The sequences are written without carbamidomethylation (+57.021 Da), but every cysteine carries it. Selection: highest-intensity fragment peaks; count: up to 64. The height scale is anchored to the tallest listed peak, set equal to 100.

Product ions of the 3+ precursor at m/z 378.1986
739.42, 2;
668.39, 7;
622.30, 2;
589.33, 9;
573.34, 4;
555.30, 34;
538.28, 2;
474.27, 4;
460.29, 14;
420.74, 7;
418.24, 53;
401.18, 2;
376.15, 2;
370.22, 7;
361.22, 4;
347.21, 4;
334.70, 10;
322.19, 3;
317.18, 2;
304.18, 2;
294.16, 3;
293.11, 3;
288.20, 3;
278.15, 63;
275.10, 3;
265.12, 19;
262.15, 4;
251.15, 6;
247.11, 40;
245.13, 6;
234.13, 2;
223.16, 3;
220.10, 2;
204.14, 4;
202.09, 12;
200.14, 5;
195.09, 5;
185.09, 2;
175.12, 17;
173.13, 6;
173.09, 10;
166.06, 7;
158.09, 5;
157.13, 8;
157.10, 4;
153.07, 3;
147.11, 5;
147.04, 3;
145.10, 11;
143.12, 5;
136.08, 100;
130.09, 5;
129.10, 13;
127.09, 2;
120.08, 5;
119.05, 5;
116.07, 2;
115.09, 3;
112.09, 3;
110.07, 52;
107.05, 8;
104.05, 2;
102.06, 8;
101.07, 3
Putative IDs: {"EYTAIHGVSR": 0.99}
Formula: C49H77N15O16
Mass error: +5.9 ppm
Share of listed intensity explained: 72%
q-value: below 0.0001
Source protein: Uncharacterized protein (CAALFM_C501070CA, Q5A1N1)
Taxon: Candida albicans
Marked peaks: a1 102.06 | imm(H) 110.07 | imm(R-NH3) 112.09 | int GV-CO 129.10 | imm(Y) 136.08 | int TA-CO 145.10 | int GV 157.10 | y1-NH3 158.09 | int TA 173.09 | y1 175.12 | int HG 195.09 | int IH-CO 223.16 | y2-NH3 245.13 | int IH 251.15 | y2 262.15 | a2 265.12 | b2-H2O 275.10 | y5^2 278.15 | b2 293.11 | int HGV 294.16 | int AIH 322.19 | y6^2 334.70 | y3 361.22 | y7^2 370.22 | b3-H2O 376.15 | y4 418.24 | y8^2 420.74 | y5-NH3 538.28 | y5 555.30 | y6 668.39 | y7 739.42

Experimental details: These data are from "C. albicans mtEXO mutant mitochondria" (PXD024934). Organism of origin: Candida albicans. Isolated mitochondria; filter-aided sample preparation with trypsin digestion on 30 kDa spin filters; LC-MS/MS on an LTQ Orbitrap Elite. Sample details: material: isolated mitochondria; extract: FASP trypsin digest. The protease used was trypsin. Note that the data were acquired on LTQ Orbitrap Elite with HCD fragmentation.